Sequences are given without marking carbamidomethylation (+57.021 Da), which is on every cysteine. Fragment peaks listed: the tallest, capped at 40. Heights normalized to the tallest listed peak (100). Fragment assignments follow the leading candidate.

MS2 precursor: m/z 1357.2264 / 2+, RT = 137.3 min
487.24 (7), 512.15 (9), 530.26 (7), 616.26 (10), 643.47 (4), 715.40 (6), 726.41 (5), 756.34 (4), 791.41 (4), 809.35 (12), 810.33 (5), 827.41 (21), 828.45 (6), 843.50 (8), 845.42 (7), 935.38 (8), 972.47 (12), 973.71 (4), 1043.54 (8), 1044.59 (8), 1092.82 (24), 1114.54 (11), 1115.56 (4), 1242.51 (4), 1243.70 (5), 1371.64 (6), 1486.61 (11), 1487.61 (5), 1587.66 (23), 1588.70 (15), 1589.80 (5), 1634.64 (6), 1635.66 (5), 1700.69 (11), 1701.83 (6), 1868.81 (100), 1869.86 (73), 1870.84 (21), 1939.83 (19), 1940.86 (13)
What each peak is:
487.24 → y4
616.26 → y5 +E
715.40 → y6 +V
843.50 → y7 +Q
972.47 → y8 +E
1043.54 → y9 +A
1114.54 → y10 +A
1242.51 → y11 +Q
1371.64 → y12 +E
1486.61 → y13 +D
1587.66 → y14 +T
1700.69 → y15 +L
1868.81 → y17 +PA
935.38 → y17²⁺
1939.83 → y18 +A
1092.82 → y20²⁺ +PF
530.26 → b5
845.42 → b8 +PFA
512.15 → b5-H2O
756.34 → b7-H2O
827.41 → b8-H2O
828.45 → b8-H2O isotope
1115.56 → y10 isotope
1487.61 → y13 isotope
1588.70 → y14 isotope
1701.83 → y15 isotope
1869.86 → y17 isotope
1940.86 → y18 isotope
Leading candidate: LTTLTPFAPALTDEQAAEQVEIQVK
Reliability: 99%
Modifications: none
Mass error: +5.9 ppm
Taxon: Escherichia coli
Residues the ladder does not order: L1-T5, P6-F7, P9-A10, I22-K25

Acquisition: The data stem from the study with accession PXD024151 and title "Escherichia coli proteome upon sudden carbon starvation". The biological source of the sample is Escherichia coli. Sample details: material: cells. The sample was digested using trypsin. The fragmentation method was CID, and the measurements were made on LTQ Orbitrap Elite. Fragment masses are of low resolution, good to about 0.5 m/z.